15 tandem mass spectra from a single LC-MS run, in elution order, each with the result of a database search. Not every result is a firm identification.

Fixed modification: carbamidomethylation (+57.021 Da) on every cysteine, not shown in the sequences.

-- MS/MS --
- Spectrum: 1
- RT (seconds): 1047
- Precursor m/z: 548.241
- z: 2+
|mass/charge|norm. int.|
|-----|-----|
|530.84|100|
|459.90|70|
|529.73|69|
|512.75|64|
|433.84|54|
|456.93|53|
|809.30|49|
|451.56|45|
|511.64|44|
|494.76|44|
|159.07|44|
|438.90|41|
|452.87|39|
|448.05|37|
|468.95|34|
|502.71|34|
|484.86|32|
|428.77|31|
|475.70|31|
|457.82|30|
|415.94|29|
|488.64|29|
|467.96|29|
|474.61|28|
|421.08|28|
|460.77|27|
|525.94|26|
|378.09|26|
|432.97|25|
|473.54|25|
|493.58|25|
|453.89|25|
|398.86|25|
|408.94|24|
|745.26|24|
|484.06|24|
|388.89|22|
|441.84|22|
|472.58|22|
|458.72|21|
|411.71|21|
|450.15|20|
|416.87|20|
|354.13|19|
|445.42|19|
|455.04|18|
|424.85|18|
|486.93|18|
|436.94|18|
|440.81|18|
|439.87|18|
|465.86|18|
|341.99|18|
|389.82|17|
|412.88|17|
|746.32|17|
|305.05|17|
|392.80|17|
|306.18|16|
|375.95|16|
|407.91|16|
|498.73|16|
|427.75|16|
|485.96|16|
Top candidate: no reliable match
Measured neutral mass: 1094.467 Da

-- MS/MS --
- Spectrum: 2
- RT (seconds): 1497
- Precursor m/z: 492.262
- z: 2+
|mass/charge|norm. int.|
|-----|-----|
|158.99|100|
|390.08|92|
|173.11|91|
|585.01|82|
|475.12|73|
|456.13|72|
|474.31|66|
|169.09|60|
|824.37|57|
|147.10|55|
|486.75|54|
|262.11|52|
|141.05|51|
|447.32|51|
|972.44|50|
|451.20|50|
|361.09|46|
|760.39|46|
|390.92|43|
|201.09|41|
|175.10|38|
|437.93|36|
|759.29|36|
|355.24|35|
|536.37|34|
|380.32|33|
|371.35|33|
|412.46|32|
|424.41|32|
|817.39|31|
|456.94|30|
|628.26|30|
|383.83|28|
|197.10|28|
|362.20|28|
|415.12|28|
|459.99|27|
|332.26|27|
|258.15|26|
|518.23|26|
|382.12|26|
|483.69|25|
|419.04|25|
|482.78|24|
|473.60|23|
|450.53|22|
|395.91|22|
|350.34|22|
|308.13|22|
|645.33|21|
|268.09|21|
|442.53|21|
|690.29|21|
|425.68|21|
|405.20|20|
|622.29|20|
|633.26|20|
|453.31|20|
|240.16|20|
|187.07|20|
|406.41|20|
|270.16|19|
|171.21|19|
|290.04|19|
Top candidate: ADSSGKYKK [speculative]; else SVPYFKDK [speculative]
Measured neutral mass: 982.509 Da
Annotation, taking the likeliest candidate:
- 147.10: y1
- 158.99: a2
- 169.09: b2-H2O
- 187.07: b2
- 258.15: y2-NH3
- 361.09: b4

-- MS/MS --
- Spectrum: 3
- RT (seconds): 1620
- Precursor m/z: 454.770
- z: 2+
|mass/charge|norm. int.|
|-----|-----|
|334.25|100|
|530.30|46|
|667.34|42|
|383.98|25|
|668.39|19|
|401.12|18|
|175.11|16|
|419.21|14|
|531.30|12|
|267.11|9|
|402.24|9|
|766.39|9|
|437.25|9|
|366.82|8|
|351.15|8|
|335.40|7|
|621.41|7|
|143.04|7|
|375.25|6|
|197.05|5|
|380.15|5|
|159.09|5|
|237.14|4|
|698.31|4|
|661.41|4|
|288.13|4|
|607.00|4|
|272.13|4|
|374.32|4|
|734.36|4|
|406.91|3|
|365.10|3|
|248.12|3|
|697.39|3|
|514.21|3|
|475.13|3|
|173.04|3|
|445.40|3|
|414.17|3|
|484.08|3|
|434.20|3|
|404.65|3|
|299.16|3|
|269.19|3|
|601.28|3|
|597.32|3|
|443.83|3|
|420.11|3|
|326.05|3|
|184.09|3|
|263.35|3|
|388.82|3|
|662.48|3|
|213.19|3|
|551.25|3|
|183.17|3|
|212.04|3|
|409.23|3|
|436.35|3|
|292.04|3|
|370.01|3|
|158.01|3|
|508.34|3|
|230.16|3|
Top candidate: AGLHELLR [good]
Mods: none; Chemical formula: C40H69N13O11; Calculated monoisotopic mass: 907.5240 Da; Measured neutral mass: 907.525 Da
Annotation:
- 175.11: y1
- 288.13: y2
- 334.25: y5++
- 401.12: y3
- 419.21: y7++
- 508.34: b5
- 530.30: y4
- 531.30: y4 M+1
- 621.41: b6
- 667.34: y5
- 668.39: y5 M+1
- 734.36: b7

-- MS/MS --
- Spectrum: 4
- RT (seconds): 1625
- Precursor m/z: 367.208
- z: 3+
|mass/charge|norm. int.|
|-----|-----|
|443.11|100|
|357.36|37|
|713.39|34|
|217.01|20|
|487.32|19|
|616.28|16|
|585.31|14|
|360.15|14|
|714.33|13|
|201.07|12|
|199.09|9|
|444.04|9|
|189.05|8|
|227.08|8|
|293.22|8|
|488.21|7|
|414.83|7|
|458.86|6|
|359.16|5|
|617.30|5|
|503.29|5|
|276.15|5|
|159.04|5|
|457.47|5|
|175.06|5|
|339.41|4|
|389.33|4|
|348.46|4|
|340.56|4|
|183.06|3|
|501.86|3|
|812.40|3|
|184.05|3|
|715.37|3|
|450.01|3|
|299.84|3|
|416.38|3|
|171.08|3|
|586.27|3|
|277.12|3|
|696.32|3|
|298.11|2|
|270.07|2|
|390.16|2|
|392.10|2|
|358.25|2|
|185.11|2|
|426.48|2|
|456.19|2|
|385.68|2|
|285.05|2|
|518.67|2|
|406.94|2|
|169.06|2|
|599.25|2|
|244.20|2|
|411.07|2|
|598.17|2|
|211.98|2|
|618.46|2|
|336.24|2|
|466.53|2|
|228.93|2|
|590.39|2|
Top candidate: ASEVPEAIRK [good]
Mods: none; Chemical formula: C47H82N14O16; Calculated monoisotopic mass: 1098.6033 Da; Measured neutral mass: 1098.602 Da
Annotation:
- 159.04: b2
- 270.07: b3-H2O
- 357.36: y6++
- 416.38: y3
- 487.32: y4
- 488.21: y4 M+1
- 616.28: y5
- 617.30: y5 M+1
- 713.39: y6
- 714.33: y6 M+1
- 812.40: y7

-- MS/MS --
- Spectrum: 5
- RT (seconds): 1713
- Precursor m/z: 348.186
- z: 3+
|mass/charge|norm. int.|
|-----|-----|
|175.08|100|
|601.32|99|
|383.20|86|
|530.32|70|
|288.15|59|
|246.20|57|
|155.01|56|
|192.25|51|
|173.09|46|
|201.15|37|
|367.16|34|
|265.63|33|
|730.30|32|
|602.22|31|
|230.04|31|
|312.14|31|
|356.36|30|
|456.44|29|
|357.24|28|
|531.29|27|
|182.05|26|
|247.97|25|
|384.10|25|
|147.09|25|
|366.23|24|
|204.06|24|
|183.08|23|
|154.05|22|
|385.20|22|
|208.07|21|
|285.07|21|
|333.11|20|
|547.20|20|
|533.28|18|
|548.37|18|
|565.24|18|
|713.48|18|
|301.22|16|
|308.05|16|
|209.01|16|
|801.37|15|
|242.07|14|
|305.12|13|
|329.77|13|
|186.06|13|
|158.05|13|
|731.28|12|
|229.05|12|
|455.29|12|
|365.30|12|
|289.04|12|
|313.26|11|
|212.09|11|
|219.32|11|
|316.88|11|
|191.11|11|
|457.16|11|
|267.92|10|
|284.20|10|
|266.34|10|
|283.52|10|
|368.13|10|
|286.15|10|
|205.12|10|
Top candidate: LQAEAFHAR [good]
Mods: none; Chemical formula: C46H71N15O13; Calculated monoisotopic mass: 1041.5356 Da; Measured neutral mass: 1041.536 Da
Annotation:
- 158.05: y1-NH3
- 175.08: y1
- 192.25: y3++
- 201.15: y5+++
- 242.07: b2
- 246.20: y2
- 265.63: y4++
- 301.22: y5++
- 383.20: y3
- 384.10: y3 M+1
- 530.32: y4
- 531.29: y4 M+1
- 601.32: y5
- 602.22: y5 M+1
- 730.30: y6
- 731.28: y6 M+1
- 801.37: y7

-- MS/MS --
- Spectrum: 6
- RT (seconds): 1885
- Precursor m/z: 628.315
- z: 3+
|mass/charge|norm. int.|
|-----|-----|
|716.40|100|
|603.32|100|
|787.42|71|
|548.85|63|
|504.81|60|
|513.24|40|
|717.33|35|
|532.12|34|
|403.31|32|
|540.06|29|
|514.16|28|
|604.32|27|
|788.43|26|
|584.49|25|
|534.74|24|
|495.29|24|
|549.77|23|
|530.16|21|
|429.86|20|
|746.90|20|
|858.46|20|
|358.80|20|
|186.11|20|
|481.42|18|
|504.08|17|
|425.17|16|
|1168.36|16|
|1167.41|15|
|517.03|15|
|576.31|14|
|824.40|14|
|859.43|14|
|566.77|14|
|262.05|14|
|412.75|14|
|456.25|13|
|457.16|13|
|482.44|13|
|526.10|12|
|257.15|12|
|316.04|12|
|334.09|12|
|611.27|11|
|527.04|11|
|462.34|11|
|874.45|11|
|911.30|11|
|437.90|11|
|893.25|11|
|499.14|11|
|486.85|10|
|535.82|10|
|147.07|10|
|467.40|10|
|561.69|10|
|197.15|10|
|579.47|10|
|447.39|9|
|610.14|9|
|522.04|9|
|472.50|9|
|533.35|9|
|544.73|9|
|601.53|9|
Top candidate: no confident match
Measured neutral mass: 1881.923 Da

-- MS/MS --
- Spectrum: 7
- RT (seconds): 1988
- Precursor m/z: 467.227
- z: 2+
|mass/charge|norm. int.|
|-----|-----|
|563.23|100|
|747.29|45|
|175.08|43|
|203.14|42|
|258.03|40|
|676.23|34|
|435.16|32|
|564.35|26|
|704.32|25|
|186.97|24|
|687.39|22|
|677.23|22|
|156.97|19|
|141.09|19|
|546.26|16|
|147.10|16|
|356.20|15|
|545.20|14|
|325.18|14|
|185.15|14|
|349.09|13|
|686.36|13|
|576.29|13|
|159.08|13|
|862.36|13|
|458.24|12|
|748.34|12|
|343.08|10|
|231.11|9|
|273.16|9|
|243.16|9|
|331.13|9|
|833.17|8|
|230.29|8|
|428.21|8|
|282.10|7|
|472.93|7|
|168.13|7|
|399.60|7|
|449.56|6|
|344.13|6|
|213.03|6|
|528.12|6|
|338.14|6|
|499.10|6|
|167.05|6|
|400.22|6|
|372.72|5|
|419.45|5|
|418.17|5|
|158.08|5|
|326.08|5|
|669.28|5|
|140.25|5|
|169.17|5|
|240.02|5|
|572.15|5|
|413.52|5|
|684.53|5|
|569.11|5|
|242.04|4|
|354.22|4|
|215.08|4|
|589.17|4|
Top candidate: GEALSDWR [fair]
Measured neutral mass: 932.439 Da
Annotation:
- 156.97: y1-H2O
- 175.08: y1
- 186.97: b2
- 240.02: b3-H2O
- 258.03: b3
- 273.16: y4-H2O++
- 282.10: y4++
- 343.08: y2-H2O or a4
- 545.20: y4-H2O or a6
- 563.23: y4
- 564.35: y4 M+1
- 676.23: y5
- 747.29: y6
- 748.34: y6 M+1

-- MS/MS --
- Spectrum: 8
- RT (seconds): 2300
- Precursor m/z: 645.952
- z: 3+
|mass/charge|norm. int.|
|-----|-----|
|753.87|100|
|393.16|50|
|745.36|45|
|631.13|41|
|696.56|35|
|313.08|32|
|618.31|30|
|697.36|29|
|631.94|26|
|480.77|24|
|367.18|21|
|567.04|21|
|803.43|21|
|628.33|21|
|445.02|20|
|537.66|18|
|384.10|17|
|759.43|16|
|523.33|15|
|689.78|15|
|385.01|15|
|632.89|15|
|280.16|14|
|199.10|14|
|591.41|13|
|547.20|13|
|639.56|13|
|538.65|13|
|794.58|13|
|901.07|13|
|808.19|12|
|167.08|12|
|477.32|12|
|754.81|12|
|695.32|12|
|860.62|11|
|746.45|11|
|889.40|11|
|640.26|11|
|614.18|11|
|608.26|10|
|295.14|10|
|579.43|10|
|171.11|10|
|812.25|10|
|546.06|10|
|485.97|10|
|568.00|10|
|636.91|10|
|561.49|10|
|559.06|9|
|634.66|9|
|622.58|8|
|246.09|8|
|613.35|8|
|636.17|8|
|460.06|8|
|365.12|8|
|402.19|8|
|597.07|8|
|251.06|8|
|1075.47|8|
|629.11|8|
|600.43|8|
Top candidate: none found
Measured neutral mass: 1934.834 Da

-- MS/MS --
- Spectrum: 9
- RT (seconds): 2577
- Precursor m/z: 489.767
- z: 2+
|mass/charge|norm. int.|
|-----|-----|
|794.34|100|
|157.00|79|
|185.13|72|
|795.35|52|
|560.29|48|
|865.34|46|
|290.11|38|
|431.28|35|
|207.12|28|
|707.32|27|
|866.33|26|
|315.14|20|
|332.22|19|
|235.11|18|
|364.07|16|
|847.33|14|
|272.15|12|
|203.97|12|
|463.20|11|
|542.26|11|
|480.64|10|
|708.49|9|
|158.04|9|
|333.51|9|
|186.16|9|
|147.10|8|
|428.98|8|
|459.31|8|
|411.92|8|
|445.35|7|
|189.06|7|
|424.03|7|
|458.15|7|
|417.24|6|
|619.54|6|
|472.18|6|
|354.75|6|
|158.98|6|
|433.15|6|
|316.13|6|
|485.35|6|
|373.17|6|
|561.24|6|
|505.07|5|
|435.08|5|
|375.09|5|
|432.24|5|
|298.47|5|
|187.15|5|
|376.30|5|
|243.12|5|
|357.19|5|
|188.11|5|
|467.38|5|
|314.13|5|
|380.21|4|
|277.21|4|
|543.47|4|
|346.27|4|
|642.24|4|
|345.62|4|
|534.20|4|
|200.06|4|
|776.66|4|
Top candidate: IASTTPNFK [fair]
Measured neutral mass: 977.519 Da
Annotation:
- 147.10: y1
- 157.00: a2
- 185.13: b2
- 272.15: b3
- 373.17: b4
- 433.15: y8++
- 480.64: prec-H2O++
- 707.32: y6
- 708.49: y6 M+1
- 794.34: y7
- 795.35: y7 M+1
- 847.33: y8-H2O
- 865.34: y8
- 866.33: y8 M+1

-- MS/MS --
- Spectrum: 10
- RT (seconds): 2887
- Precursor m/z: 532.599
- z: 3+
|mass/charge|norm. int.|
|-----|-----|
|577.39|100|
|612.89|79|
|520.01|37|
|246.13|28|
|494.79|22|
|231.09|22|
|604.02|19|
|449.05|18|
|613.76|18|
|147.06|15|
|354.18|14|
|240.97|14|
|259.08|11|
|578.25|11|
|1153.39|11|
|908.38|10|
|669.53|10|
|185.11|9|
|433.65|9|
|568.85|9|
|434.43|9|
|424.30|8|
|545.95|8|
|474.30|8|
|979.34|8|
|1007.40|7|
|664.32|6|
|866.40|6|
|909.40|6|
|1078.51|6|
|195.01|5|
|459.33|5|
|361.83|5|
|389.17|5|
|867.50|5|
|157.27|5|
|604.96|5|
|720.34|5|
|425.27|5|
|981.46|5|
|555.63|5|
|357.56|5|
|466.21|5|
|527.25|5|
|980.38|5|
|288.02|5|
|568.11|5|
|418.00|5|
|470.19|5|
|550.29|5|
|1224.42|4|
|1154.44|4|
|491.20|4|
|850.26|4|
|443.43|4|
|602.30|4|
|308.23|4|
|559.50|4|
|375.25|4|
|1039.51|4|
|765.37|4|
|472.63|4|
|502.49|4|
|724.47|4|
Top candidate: RGFCQIEGKMGNAK [speculative]
Measured neutral mass: 1594.775 Da
Annotation:
- 147.06: y1
- 389.17: y4
- 418.00: y8++
- 474.30: y9++
- 520.01: y5
- 720.34: y13++

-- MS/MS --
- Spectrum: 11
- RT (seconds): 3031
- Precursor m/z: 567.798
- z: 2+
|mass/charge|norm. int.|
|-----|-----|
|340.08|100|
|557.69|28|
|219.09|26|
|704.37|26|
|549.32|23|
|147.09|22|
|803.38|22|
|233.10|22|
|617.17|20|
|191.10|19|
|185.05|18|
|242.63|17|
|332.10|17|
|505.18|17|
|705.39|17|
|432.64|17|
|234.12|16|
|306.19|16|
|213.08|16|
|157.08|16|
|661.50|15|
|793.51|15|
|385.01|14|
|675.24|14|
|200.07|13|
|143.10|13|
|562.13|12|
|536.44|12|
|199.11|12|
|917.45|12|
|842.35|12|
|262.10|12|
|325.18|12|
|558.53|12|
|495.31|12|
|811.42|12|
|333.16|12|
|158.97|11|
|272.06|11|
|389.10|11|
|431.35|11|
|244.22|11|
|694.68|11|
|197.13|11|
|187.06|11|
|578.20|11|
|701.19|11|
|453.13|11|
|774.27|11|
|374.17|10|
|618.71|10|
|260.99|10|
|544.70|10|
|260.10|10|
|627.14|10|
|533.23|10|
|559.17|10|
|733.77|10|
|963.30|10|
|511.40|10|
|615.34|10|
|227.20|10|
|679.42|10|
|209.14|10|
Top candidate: M(+15.99)ALIMEPVSK [good]
Mods: oxidation on M1; Chemical formula: C49H87N11O15S2; Calculated monoisotopic mass: 1133.5825 Da; Measured neutral mass: 1133.581 Da
Annotation:
- 147.09: y1
- 191.10: a2
- 219.09: b2
- 234.12: y2
- 332.10: b3
- 333.16: y3
- 803.38: y7

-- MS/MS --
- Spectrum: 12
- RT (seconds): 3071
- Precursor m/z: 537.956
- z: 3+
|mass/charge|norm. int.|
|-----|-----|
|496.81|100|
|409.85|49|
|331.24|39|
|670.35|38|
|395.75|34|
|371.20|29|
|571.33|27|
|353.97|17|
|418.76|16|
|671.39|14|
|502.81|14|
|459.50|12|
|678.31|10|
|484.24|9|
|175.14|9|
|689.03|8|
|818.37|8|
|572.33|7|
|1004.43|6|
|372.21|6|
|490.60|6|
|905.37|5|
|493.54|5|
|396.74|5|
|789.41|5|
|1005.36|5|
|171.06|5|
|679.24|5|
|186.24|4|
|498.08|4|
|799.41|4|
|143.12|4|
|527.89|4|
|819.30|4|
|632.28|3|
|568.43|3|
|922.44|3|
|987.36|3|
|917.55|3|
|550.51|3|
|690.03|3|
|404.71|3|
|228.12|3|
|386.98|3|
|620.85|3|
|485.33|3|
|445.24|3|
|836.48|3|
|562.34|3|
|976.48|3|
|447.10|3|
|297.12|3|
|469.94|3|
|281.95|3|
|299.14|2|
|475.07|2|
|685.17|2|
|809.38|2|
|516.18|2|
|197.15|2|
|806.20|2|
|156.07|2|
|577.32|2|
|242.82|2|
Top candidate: none found
Measured neutral mass: 1610.846 Da

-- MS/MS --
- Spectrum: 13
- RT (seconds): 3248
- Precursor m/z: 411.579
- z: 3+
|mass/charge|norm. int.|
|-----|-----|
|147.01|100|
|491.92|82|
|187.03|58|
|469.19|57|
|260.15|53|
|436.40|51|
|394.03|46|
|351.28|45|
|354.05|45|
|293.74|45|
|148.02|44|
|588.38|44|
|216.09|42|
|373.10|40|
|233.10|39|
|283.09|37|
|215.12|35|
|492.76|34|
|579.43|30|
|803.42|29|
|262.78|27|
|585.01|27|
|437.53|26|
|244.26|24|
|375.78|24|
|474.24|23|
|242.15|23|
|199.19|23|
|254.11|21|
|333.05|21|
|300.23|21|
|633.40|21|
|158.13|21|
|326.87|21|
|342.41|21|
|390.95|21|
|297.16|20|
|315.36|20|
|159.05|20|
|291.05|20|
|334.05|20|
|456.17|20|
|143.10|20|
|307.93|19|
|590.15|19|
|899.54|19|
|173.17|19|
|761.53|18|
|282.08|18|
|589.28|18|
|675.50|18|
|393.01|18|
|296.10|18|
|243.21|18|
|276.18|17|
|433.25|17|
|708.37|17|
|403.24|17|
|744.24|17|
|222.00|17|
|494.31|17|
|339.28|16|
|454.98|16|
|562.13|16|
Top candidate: not identified
Measured neutral mass: 1231.715 Da

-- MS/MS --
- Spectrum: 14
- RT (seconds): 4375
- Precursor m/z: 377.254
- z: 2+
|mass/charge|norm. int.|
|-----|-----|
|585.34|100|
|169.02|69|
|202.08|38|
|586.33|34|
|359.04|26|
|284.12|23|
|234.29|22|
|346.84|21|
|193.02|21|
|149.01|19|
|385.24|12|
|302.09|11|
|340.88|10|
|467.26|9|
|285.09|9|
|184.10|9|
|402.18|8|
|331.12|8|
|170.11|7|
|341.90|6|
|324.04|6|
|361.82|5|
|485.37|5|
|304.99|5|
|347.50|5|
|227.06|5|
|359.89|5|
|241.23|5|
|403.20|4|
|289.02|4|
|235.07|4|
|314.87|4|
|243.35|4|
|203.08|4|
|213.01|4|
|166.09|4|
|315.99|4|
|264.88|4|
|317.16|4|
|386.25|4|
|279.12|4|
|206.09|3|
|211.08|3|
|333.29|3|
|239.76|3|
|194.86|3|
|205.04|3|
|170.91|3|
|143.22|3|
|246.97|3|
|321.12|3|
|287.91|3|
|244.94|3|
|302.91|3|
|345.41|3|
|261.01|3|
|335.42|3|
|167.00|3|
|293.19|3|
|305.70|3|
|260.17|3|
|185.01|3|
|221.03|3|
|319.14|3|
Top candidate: unknown
Measured neutral mass: 752.493 Da

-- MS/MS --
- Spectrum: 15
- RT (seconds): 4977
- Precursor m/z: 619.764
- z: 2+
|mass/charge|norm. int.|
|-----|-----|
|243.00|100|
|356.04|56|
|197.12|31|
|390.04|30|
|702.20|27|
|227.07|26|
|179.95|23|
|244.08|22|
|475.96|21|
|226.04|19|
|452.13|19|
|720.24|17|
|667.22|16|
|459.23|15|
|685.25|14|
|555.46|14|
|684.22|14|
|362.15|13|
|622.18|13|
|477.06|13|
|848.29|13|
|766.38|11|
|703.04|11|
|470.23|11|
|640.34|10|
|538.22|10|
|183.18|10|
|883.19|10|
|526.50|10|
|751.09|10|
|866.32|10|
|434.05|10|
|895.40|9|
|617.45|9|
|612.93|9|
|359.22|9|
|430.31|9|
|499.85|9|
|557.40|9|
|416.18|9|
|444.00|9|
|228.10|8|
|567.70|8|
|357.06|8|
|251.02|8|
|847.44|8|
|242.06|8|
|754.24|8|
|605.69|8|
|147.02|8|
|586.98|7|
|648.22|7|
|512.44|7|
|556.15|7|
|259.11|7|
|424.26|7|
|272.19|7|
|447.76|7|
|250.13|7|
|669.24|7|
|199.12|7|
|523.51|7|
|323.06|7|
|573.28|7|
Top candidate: unidentified
Measured neutral mass: 1237.513 Da

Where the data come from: The protease used was trypsin. Recorded with HCD fragmentation (instrument: Orbitrap Fusion). Fragment masses are of low resolution, good to about 0.5 m/z.